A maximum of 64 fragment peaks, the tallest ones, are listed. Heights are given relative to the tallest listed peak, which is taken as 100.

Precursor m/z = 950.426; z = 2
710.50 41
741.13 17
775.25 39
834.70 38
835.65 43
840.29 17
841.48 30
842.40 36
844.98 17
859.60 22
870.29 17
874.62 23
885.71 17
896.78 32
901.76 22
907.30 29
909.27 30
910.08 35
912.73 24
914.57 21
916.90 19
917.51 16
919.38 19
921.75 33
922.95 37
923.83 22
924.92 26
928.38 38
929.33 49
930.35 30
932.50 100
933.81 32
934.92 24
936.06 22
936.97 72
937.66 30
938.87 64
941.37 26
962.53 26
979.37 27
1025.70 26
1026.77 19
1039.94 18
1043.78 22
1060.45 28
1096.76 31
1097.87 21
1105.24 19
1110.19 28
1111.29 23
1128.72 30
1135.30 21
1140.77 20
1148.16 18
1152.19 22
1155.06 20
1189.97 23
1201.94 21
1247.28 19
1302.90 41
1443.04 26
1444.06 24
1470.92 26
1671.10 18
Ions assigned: 710.50 -> y(6) | 1025.70 -> y(9) | 941.37 -> p-H2O^2 | 1026.77 -> y(9) M+1
Assignment: TKAESNEDESVGAFMER
Probability: 0.90
Runners-up: none close
Molecular formula: C77H122N22O32S; Calculated mass: 1898.8316 Da; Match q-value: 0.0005; Measured neutral mass: 1898.837 Da; Stretches of unproven order: T1-D8, E9-V11, G12-R17

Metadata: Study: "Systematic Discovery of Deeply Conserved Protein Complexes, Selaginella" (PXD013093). The analysed material came from Selaginella moellendorffii. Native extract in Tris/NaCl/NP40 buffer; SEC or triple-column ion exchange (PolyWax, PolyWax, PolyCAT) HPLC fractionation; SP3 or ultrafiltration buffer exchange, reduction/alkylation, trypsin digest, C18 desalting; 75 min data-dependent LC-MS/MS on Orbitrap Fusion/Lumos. Sample details: run type: fraction series; material: green tissue; extract: native protein extract, size exclusion chromatography; fraction: SEC fraction 26. Proteolysis: trypsin. Which instrument? Orbitrap Fusion Lumos. MS2 resolution: low (0.5 m/z tolerance).